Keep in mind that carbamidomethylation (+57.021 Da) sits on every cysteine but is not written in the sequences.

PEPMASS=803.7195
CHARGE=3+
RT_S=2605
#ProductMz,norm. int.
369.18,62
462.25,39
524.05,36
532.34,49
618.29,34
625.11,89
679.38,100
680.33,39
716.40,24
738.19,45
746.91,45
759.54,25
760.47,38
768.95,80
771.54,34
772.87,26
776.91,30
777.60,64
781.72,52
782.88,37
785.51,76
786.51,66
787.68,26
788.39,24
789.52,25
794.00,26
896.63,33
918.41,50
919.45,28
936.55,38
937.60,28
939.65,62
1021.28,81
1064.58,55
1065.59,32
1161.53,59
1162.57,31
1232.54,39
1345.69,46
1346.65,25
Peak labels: y3 = 369.18, y4 = 532.34, y5 = 679.38, y7 = 936.55, y8 = 1064.58, y10^2 = 625.11, y15^2 = 896.63, b6 = 618.29, b9 = 918.41, b10^2 = 524.05, b12 = 1232.54, b13 = 1345.69, b17^2 = 939.65, b18^2 = 1021.28, y6-H2O = 789.52, b11 or y20^2 = 1161.53, y5 13C = 680.33, y7 13C = 937.60, y8 13C = 1065.59, b13 13C = 1346.65
Plausible peptides: {"SSSRAEANDQDAIQEKFYPPR": "almost certain"}
Calculated monoisotopic mass: 2408.1357 Da
Error: +0.4 ppm
Intensity explained: 55%
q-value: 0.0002
Protein match: Myotilin (Myot, Q9JIF9)
Residues: 229-249
Order not shown by the fragments: S1-E6, A7-D9, E15-K16, P19-R21

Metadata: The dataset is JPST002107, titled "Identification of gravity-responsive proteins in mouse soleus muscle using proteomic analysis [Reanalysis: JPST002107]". Sample: Mus musculus. Peptides were produced with trypsin as the protease. Tandem mass spectra were obtained on LTQ Orbitrap Elite by means of CID fragmentation. Expect fragment mass errors of up to 0.5 m/z.